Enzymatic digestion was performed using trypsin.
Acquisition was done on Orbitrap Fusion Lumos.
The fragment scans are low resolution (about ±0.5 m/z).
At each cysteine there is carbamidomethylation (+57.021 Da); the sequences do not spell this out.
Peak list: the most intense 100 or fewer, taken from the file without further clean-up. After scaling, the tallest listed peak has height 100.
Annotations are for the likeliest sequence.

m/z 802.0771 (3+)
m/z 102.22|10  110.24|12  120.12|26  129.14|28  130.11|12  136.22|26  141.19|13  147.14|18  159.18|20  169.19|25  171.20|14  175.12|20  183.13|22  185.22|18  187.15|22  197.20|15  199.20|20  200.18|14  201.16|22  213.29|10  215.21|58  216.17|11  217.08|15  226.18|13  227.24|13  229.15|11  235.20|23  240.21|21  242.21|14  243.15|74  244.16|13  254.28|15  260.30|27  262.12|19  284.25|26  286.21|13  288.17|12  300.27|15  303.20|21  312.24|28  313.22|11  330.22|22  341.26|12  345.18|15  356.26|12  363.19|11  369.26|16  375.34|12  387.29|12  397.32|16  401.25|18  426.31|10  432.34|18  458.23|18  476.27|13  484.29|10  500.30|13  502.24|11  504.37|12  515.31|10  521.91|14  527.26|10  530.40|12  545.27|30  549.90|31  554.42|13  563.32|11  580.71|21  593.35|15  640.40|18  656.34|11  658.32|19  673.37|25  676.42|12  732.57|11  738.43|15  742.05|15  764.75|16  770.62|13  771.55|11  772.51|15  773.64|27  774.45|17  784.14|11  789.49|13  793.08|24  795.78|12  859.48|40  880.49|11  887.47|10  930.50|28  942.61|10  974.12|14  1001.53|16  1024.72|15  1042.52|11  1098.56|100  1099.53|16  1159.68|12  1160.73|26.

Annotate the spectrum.
Imm-W: 159.18
y1: 175.12
b2: 262.12
y2-NH3: 286.21
y2: 303.20
b3-H2O: 345.18
b3: 363.19
y3: 432.34
b4-H2O: 458.23
b4: 476.27
y4-H2O: 527.26
y4: 545.27
y9²⁺: 549.90
b5: 563.32
y5-NH3: 656.34
b6-H2O: 658.32
y5: 673.37
b6: 676.42
b15²⁺: 773.64
b7: 789.49
y6: 859.48
y7: 930.50
y8: 1001.53
y9: 1098.56
y9 isotope: 1099.53

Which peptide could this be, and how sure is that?
M[Oxidation]NTISILSTTDLPAAWQIEQR - 0.99

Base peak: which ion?
m/z 1098.56 corresponds to y9, i.e. the last 9 residues (PAAWQIEQR), charge 1+.

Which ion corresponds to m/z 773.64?
m/z 773.64, ion b15²⁺, the first 15 residues (MNTISILSTTDLPAA), charge 2+.

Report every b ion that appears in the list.
b2, b3, b4, b5, b6, b7 and b15.

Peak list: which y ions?
y1, y2, y3, y4, y5, y6, y7, y8 and y9.